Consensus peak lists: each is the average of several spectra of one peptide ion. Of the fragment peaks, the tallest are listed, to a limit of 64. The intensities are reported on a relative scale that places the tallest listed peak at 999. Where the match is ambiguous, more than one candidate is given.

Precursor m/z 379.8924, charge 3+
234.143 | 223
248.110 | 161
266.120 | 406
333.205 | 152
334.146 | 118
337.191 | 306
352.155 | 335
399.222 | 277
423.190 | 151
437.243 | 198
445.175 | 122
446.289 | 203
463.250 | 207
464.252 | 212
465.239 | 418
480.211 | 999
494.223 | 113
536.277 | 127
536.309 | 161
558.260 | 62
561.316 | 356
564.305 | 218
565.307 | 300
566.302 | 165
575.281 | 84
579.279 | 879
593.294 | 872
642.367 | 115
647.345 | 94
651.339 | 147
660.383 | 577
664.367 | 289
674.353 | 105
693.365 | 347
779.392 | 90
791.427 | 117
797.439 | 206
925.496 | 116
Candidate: LVGAHVDLVSK, 0.99
Share of listed intensity explained: 38%; Bond coverage: 7 of 10
Peak assignments: 234.143 y2 | 266.120 int(GAH) | 333.205 y3 | 352.155 int(HVD) | 399.222 y7 2+ | 423.190 int(AHVD) | 446.289 y4 | 463.250 y9 2+ | 465.239 int(HVDL) | 561.316 y5 | 642.367 y6-H2O | 660.383 y6 | 674.353 b7-H2O | 797.439 y7 | 925.496 y9

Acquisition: The sample material stems from Zea mays. The spectra were recorded with CID fragmentation.